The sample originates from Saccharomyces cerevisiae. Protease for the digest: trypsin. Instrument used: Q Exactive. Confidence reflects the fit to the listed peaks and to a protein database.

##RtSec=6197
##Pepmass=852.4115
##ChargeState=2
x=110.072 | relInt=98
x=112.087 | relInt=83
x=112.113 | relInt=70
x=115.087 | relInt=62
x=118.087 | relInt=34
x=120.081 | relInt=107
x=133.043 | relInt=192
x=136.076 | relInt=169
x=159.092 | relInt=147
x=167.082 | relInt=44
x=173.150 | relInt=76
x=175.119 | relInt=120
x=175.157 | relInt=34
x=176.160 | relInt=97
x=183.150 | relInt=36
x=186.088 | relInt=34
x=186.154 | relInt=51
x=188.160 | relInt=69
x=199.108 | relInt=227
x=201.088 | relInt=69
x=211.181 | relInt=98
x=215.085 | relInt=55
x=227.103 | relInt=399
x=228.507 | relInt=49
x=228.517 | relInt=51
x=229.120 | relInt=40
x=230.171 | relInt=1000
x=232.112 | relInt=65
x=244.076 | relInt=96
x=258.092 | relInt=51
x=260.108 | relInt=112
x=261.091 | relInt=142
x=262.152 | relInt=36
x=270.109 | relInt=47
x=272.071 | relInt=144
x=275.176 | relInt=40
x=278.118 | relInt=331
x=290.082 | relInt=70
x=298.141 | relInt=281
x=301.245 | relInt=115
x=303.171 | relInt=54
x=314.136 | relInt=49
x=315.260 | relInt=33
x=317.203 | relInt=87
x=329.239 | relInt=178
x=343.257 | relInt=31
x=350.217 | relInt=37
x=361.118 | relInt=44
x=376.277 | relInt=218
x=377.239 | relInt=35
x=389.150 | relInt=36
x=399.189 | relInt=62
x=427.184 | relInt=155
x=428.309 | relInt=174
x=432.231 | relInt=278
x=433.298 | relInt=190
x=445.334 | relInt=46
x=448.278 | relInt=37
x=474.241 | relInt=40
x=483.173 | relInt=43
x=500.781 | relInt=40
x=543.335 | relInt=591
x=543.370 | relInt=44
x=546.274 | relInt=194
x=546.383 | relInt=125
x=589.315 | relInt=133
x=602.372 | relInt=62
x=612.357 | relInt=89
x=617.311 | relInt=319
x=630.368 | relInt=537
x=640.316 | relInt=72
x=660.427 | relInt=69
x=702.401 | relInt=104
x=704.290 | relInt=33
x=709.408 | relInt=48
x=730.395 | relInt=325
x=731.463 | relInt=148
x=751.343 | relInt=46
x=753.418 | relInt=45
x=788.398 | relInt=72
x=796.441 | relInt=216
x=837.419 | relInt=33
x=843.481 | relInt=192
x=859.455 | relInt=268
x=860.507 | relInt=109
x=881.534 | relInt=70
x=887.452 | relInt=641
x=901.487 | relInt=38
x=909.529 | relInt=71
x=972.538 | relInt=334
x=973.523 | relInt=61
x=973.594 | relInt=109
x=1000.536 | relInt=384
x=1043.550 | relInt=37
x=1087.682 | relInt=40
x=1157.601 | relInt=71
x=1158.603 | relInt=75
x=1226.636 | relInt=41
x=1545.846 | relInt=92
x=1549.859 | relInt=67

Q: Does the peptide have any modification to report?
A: Yes. Modification list: a TMT 6/10/11-plex tag on the N-terminus, carbamidomethylation on C6 and carbamidomethylation on C12.

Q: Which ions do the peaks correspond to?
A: 118.087 (y1 +V); 278.118 (y2 +C[Carbamidomethyl]); 704.290 (y6); 329.239 (b1 +[TMT6plex]-V); 428.309 (b2 +V); 543.335 (b3 +D); 630.368 (b4 +S); 887.452 (b6 +PC[Carbamidomethyl]); 1000.536 (b7 +L); 1226.636 (b9 +PE); 260.108 (y2-H2O); 389.150 (y3-H2O); 612.357 (b4-H2O); 709.408 (b5-H2O); 301.245 (a1); 602.372 (a4); 859.455 (a6); 972.538 (a7); 298.141 (int PEA); 361.118 (int AEC[Carbamidomethyl]); 399.189 (int VDSP); 427.184 (int PEAE); 133.043 (imm C(cam)); 230.171 (whole tag)

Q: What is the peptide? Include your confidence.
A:
1) [TMT6plex]-VVDSPC[Carbamidomethyl]LPEAEC[Carbamidomethyl]V (confident, 99%)

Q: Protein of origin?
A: DNA repair protein RAD51 (RAD51, P25454), residues 372 to 384.

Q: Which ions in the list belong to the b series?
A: b1, b2, b3, b4, b6, b7 and b9.

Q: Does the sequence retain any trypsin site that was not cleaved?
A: No.